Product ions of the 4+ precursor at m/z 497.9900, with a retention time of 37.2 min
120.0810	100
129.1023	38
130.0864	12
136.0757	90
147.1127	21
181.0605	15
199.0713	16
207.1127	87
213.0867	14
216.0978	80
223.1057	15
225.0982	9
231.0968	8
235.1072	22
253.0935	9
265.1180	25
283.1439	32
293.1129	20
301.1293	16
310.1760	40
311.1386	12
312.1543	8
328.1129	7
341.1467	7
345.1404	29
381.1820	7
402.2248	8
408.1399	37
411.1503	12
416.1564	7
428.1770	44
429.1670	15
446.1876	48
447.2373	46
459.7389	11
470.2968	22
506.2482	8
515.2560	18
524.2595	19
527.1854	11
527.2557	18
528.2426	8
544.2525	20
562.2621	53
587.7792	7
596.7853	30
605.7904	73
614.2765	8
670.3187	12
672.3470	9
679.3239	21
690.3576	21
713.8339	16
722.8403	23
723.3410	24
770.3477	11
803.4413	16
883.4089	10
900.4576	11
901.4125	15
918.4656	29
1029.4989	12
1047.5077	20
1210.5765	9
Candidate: SQETVSFYEDLKN[Deamidated]HYK - 90%
Calculated monoisotopic mass: 1987.9163 Da
Precursor error: +7.3 ppm
Protein match: Multiple inositol polyphosphate phosphatase 1 (MINPP1, Q9UNW1)
Position in protein: 448-463
Taxon: Homo sapiens
Measured neutral mass: 1987.931 Da
Residues the ladder does not order: S1-Q2
Assignments:
120.0810	100 (imm F)
129.1023	38 (y_1-H2O)
130.0864	12 (y_1-NH3)
136.0757	90 (imm Y)
147.1127	21 (y_1)
181.0605	15 (none)
199.0713	16 (b_2-NH3)
207.1127	87 (int(SF-CO))
213.0867	14 (int(ET-H2O))
216.0978	80 (b_2)
223.1057	15 (none)
225.0982	9 (int(N[Deamidated]H-CO))
231.0968	8 (int(ET))
235.1072	22 (int(SF))
253.0935	9 (int(N[Deamidated]H))
265.1180	25 (int(YE-CO))
283.1439	32 (int(FY-CO))
293.1129	20 (int(YE))
301.1293	16 (int(HY))
310.1760	40 (y_2)
311.1386	12 (int(FY))
312.1543	8 (none)
328.1129	7 (b_3-NH3)
341.1467	7 (none)
345.1404	29 (b_3)
381.1820	7 (none)
402.2248	8 (y_6++)
408.1399	37 (int(YED))
411.1503	12 (none)
416.1564	7 (int(N[Deamidated]HY))
428.1770	44 (b_4-H2O)
429.1670	15 (none)
446.1876	48 (b_4)
447.2373	46 (y_3)
459.7389	11 (y_7++)
470.2968	22 (none)
506.2482	8 (none)
515.2560	18 (y_12+++)
524.2595	19 (y_8++)
527.1854	11 (none)
527.2557	18 (none)
528.2426	8 (none)
544.2525	20 (y_4-H2O)
562.2621	53 (y_4)
587.7792	7 (none)
596.7853	30 (y_9-H2O++)
605.7904	73 (y_9++)
614.2765	8 (b_6-H2O)
670.3187	12 (y_10-H2O++)
672.3470	9 (none)
679.3239	21 (y_10++)
690.3576	21 (y_5)
713.8339	16 (y_11-H2O++)
722.8403	23 (y_11++)
723.3410	24 (y_11++ isotope)
770.3477	11 (none)
803.4413	16 (y_6)
883.4089	10 (none)
900.4576	11 (y_7-H2O)
901.4125	15 (none)
918.4656	29 (y_7)
1029.4989	12 (y_8-H2O)
1047.5077	20 (y_8)
1210.5765	9 (y_9)

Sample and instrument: Sample from Homo sapiens. Ions fragmented via HCD.